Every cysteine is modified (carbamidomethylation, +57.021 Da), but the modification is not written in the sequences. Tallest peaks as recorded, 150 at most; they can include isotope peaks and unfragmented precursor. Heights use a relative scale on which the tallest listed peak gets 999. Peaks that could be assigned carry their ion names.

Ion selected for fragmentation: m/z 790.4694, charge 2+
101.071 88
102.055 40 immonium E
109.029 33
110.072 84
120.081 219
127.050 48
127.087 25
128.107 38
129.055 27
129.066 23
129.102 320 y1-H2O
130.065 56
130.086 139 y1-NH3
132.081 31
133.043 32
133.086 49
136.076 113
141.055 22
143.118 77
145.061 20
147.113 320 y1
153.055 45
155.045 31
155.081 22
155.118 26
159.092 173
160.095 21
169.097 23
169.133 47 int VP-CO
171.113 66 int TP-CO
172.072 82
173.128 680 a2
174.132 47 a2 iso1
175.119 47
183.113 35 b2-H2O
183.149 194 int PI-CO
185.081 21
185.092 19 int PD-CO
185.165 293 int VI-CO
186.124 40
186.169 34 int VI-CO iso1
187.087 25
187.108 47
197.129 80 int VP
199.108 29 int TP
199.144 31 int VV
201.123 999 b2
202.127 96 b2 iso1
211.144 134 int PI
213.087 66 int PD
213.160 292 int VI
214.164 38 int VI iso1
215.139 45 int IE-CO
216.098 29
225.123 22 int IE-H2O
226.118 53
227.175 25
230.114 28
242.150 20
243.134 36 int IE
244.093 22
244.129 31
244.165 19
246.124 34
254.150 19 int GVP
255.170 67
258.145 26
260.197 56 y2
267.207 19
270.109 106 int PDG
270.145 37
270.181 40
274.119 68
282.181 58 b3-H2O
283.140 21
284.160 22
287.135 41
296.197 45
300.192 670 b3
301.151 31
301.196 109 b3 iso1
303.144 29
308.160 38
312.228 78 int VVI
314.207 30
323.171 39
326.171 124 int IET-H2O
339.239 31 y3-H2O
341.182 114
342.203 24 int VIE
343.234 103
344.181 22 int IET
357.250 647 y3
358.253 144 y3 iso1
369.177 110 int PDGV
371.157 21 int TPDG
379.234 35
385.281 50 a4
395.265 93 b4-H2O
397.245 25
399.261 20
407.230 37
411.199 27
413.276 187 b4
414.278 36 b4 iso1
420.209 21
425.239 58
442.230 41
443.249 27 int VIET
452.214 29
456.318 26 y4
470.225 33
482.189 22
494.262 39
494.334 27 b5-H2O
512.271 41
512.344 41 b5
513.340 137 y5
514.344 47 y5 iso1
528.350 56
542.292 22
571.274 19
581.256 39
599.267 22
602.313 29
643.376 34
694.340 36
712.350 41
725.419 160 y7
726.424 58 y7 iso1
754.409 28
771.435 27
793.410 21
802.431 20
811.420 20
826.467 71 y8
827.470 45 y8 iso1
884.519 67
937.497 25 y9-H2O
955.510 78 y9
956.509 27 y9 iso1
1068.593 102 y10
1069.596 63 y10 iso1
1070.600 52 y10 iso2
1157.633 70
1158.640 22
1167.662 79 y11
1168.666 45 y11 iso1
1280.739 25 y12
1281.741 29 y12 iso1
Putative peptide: TVVIVIETPDGVPIK (prob. 99%)
Backbone bonds with an ion: 12 of 14 | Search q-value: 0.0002 | Source protein: Complement C3 (C3, P01026) | Observed mass: 1578.924 Da | Residues whose order the peaks leave open: T1-V2, P9-D10

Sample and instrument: This one is from Rattus norvegicus. The sample: method: nanoLC-MS/MS, data-dependent acquisition, label-free. The peptides result from digestion with trypsin.